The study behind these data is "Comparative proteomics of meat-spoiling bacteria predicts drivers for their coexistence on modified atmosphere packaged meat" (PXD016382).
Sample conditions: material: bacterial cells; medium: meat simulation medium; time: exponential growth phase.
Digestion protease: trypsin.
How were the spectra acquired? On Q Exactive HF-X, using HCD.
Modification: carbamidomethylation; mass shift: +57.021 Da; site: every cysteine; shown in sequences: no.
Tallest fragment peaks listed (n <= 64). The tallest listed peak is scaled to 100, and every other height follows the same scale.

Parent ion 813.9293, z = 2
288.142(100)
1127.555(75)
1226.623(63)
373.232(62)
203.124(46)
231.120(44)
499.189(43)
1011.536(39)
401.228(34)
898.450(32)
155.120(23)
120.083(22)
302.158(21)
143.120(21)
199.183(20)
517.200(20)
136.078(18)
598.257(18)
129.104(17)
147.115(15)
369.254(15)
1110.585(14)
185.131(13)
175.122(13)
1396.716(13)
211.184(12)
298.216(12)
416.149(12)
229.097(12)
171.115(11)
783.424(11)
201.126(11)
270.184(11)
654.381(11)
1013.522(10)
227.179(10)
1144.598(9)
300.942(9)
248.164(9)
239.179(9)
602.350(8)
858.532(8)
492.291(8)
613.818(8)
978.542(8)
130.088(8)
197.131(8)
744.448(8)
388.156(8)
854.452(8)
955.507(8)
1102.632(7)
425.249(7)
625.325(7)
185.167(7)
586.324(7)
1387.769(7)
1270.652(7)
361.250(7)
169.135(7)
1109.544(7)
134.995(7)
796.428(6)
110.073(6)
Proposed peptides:
* VMGIVN(deam)GTTNFMLTK	90%
Monoisotopic mass: 1625.8157 Da
Error: +17.4 ppm
Intensity explained: 53%
Bond coverage: 10 of 14
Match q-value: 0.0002
Fragment ions:
288.142(100) <b3>
1127.555(75) <y10>
1226.623(63) <y11>
373.232(62) <a4>
203.124(46) <a2>
231.120(44) <b2>
499.189(43) <n/a>
1011.536(39) <n/a>
401.228(34) <b4>
898.450(32) <n/a>
155.120(23) <n/a>
120.083(22) <F immonium>
302.158(21) <internal-MGI>
143.120(21) <internal-GI-CO>
199.183(20) <n/a>
517.200(20) <n/a>
136.078(18) <n/a>
598.257(18) <n/a>
129.104(17) <y1-H2O>
147.115(15) <y1>
369.254(15) <n/a>
1110.585(14) <n/a>
185.131(13) <n/a>
175.122(13) <n/a>
1396.716(13) <n/a>
211.184(12) <n/a>
298.216(12) <n/a>
416.149(12) <n/a>
229.097(12) <n/a>
171.115(11) <internal-GI>
783.424(11) <n/a>
201.126(11) <n/a>
270.184(11) <internal-GIV>
654.381(11) <n/a>
1013.522(10) <n/a>
227.179(10) <n/a>
1144.598(9) <n/a>
300.942(9) <n/a>
248.164(9) <y2>
239.179(9) <n/a>
602.350(8) <n/a>
858.532(8) <n/a>
492.291(8) <y4>
613.818(8) <y11++>
978.542(8) <n/a>
130.088(8) <y1-NH3>
197.131(8) <n/a>
744.448(8) <n/a>
388.156(8) <n/a>
854.452(8) <y7>
955.507(8) <y8>
1102.632(7) <n/a>
425.249(7) <n/a>
625.325(7) <n/a>
185.167(7) <n/a>
586.324(7) <n/a>
1387.769(7) <n/a>
1270.652(7) <n/a>
361.250(7) <y3>
169.135(7) <n/a>
1109.544(7) <y10-H2O>
134.995(7) <n/a>
796.428(6) <n/a>
110.073(6) <n/a>